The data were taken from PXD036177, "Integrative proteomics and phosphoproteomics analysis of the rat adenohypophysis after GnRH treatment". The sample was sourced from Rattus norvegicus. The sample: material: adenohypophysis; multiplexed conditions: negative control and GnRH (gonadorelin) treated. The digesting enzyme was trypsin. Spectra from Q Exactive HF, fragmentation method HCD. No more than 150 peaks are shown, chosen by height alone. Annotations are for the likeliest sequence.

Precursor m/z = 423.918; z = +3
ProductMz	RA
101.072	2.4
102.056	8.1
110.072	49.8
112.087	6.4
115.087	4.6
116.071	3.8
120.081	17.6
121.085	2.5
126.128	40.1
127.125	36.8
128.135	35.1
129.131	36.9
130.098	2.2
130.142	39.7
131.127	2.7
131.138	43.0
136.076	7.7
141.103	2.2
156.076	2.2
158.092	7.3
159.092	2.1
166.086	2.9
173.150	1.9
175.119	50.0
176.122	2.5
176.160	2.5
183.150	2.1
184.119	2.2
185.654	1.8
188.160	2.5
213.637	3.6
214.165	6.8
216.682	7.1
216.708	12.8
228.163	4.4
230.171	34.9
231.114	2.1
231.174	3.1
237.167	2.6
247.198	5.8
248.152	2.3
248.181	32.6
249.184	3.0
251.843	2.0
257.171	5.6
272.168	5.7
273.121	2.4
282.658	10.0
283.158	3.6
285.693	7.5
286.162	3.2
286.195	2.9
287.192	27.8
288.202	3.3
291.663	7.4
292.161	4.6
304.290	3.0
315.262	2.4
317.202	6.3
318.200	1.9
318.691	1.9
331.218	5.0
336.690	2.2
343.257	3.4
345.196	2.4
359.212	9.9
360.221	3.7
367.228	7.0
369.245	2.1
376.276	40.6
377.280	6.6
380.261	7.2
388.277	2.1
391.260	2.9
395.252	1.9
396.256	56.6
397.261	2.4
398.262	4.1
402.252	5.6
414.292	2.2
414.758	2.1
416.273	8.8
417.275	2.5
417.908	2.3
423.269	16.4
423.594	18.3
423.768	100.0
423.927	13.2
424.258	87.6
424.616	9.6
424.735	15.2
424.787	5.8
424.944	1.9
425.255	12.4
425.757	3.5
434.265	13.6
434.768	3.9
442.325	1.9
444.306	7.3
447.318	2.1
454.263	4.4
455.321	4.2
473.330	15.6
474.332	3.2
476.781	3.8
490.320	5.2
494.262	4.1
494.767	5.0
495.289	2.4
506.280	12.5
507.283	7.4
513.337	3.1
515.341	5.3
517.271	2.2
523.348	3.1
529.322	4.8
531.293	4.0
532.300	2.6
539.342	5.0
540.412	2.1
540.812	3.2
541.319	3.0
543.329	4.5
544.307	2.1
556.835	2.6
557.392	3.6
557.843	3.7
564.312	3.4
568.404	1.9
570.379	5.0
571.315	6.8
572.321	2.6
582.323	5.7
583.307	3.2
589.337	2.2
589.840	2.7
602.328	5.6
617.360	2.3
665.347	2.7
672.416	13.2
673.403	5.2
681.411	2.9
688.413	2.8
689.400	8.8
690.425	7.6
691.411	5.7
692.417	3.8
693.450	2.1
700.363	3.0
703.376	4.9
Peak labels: 376.276 y1, 473.330 y2, 237.167 y2++, 570.379 y3, 285.693 y3++, 287.192 b1, 434.265 b2, 571.315 b3, 286.162 b3++, 700.363 b4, 455.321 y2-H2O, 681.411 y4-H2O, 543.329 a3, 417.908 precursor-H2O+++, 102.056 E immonium, 110.072 H immonium, 120.081 F immonium, 230.171 cleaved tag, 126.128 tag reporter, 127.125 tag reporter, 128.135 tag reporter, 129.131 tag reporter, 130.142 tag reporter, 131.138 tag reporter, 121.085 F immonium M+1, 231.174 cleaved tag M+1, 286.195 y3++ M+1, 377.280 y1 M+1, 474.332 y2 M+1, 572.321 b3 M+1
Leading candidate: [+229.1629]-GFHEPPK[+229.1629]
Confidence: 0.98
Also possible: none
Modifications: a TMT 6/10/11-plex tag on the N-terminus and a TMT 6/10/11-plex tag on K7
Elemental formula: C54[13C]8H94N12[15N]2O14
Theoretical neutral mass: 1268.7283 Da
Intensity explained: 37%
Cleavages seen: 6 of 6
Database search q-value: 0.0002
Organism: Rattus norvegicus
Neutral mass: 1268.732 Da